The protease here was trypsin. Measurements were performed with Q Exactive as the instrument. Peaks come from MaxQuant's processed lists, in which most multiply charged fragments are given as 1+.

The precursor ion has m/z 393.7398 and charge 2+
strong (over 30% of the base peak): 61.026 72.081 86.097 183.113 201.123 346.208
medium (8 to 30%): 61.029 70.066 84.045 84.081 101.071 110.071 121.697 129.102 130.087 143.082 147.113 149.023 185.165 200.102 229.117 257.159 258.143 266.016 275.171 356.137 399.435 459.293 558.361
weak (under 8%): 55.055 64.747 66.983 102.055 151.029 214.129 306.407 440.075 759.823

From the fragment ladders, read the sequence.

With m/z 393.7398 and charge 2+, the precursor has a neutral mass of 785.465 Da.

y series | from C-terminus | start H2O + H+ (19.018):
y1 147.113: +128.095 = K
y2 275.171: +128.058 = Q
y3 346.208: +71.037 = A
y4 459.293: +113.085 = L/I
y5 558.361: +99.068 = V
From: last y ion; to: whole peptide (MH+); difference: 228.11 = a mass that would fit D + L/I, or E + V, or M + P

Together the steps give [228.11 Da]VLAQK, with each open stretch written as its mass. Each L may be isoleucine.

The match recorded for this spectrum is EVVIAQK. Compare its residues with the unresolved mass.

228.11 Da is EV, whose residues add up to 228.111.
The whole peptide comes to 785.465 Da, against 785.465 measured.

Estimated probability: 99%
Peak assignments: 147.113 (y_1+), 275.171 (y_2+), 346.208 (y_3+), 459.293 (y_4+), 558.361 (y_5+), 229.117 (b_2+), 129.102 (y_1-H2O+), 130.087 (y_1-NH3+), 257.159 (y_2-H2O+), 258.143 (y_2-NH3+), 102.055 (a_1+), 201.123 (a_2+), 200.102 (int AQ), 72.081 (imm(V)), 84.045 (imm(E-H2O)), 84.081 (imm(K-NH3)), 86.097 (imm(L/I)), 101.071 (imm(Q))